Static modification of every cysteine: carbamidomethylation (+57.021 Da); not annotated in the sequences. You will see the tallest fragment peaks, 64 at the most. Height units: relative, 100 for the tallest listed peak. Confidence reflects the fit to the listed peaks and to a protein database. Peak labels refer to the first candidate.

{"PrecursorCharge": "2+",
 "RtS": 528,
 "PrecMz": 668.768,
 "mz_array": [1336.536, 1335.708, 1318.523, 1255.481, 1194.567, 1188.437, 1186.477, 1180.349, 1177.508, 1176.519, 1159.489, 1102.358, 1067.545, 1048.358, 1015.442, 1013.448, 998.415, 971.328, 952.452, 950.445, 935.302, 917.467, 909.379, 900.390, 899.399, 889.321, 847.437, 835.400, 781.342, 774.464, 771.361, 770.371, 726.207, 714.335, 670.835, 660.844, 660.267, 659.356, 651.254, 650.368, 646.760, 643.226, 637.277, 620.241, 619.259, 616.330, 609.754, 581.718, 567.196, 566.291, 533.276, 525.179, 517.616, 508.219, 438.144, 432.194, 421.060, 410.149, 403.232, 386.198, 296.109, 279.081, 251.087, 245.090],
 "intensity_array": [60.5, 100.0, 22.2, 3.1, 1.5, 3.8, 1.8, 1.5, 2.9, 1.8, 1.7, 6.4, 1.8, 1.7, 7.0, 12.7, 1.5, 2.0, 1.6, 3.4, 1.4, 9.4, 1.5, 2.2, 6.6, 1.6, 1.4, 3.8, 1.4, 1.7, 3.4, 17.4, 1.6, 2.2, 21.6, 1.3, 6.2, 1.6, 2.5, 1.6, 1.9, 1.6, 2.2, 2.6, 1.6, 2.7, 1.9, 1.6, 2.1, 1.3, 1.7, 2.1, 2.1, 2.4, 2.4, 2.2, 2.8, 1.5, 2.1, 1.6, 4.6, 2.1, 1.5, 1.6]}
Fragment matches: 403.232: y4, 566.291: y5, 770.371: y7, 899.399: y8, 1013.448: y9, 1176.519: y10, 438.144: b3, 567.196: b4, 1048.358: b8, 386.198: y4-NH3, 835.400: y8-CH4SO, 1159.489: y10-NH3, 1102.358: b9-NH3, 296.109: a2, 410.149: a3, 660.267: prec-NH3++, 1336.536: prec
ID: CYNEGM[+15.9949]YNAAK (90%)
Modifications: oxidation on M6; Molecular formula: C55H81N15O20S2; Bond coverage: 7 of 10; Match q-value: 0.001; Observed mass: 1335.521 Da; Order not shown by the fragments: G5-M6, A9-K11

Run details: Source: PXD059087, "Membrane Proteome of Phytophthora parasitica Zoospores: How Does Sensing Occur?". Species: Phytophthora nicotianae. Sample details: material: zoospore cell body membrane fraction; time: zoospore stage; medium: V8 liquid medium, then 2% water agar for 7 days, zoospores released in water; extract: membrane-enriched (Mem-PER), SDS-PAGE gel band in-gel tryptic digest. Protease used: trypsin. What were the spectra measured on? timsTOF Pro.